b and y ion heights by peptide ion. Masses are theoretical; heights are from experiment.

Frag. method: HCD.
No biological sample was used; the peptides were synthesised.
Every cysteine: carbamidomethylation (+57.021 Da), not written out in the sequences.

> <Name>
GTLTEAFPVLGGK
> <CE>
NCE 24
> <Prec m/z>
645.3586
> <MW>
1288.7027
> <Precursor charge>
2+
MZ  Rel. Int.  annotation
147.113  0.039  y1
159.076  0.073  b2
204.134  0.049  y2
261.156  0.269  y3
272.160  0.094  b3
373.208  0.290  b4
374.240  0.148  y4
473.308  0.011  y5
502.251  0.122  b5
509.782  0.169  y10(2+)
566.324  0.208  y11(2+)
570.361  0.750  y6
573.288  0.127  b6
616.848  0.058  y12(2+)
717.429  0.862  y7
720.356  0.113  b7
788.466  1.000  y8
916.477  0.039  b9
917.509  0.852  y9
1018.557  0.830  y10
1029.562  0.060  b10
1131.641  0.081  y11

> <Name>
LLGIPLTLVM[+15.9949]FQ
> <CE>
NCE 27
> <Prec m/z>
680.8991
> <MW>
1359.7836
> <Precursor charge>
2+
MZ  Rel. Int.  annotation
147.076  0.704  y1
227.175  0.274  b2
284.197  0.573  b3
294.145  0.576  y2
397.281  0.309  b4
441.180  0.192  y3
540.249  0.225  y4
607.418  0.175  b6
708.465  0.185  b7
964.517  1.000  y8

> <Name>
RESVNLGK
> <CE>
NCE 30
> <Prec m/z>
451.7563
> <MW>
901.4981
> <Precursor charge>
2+
MZ  Rel. Int.  annotation
147.113  0.593  y1
204.134  0.598  y2
293.651  0.044  b5(2+)
317.218  0.122  y3
472.251  0.249  b4
586.294  1.000  b5
699.378  0.378  b6
756.400  0.517  b7

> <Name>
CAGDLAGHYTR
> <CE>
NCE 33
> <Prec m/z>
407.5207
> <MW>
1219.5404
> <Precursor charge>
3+
MZ  Rel. Int.  annotation
175.119  0.299  y1
232.075  0.133  b2
276.167  0.185  y2
288.648  0.479  y4(2+)
289.096  0.049  b3
317.159  0.352  y5(2+)
352.677  0.501  y6(2+)
404.123  0.076  b4
409.219  0.281  y7(2+)
439.230  0.655  y3
466.733  0.128  y8(2+)
495.244  0.256  y9(2+)
517.208  0.024  b5
530.762  0.084  y10(2+)
576.289  0.290  y4
633.310  1.000  y5
704.347  0.823  y6
817.432  0.101  y7
932.458  0.022  y8
989.480  0.010  y9

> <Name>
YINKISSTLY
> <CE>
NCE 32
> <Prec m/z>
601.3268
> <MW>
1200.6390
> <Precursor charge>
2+
MZ  Rel. Int.  annotation
182.081  1.000  y1
277.155  0.213  b2
295.165  0.395  y2
360.208  0.020  b6(2+)
391.198  0.116  b3
454.248  0.021  b8(2+)
519.293  0.151  b4
632.377  0.266  b5
719.409  0.160  b6
806.441  0.084  b7
811.456  0.074  y7
907.488  0.402  b8
925.499  0.359  y8
1020.572  0.062  b9
1038.583  0.035  y9